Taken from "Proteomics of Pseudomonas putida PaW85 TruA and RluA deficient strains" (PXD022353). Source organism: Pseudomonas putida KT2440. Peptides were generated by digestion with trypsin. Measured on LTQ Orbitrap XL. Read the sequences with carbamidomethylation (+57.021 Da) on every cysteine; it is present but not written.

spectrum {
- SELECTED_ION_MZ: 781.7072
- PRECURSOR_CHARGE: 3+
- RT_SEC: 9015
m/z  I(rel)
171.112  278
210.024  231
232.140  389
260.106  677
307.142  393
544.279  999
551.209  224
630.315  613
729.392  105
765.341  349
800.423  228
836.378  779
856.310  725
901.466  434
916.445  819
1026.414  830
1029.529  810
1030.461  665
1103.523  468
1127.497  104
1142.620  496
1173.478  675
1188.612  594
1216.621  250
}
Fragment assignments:
307.142,y2
551.209,y4
765.341,y6
836.378,y7
1127.497,y9
1030.461,y17^2
171.112,b2
1103.523,b10
Likeliest peptide: AVIPDRCYAGIYQATIEDCK (90%)
PTMs: only the fixed ones
Formula: C101H159N27O33S2
Theoretical neutral mass: 2342.1035 Da
Intensity explained: 27%
Backbone bonds with an ion: 8 of 19
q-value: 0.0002
From protein: Isocitrate dehydrogenase [NADP] (idh, Q88FS1)
Neutral mass: 2342.100 Da
Order not fixed by the main ion series: A1-V2, P4-G10, Y12-Q13, T15-I16, E17-D18, C19-K20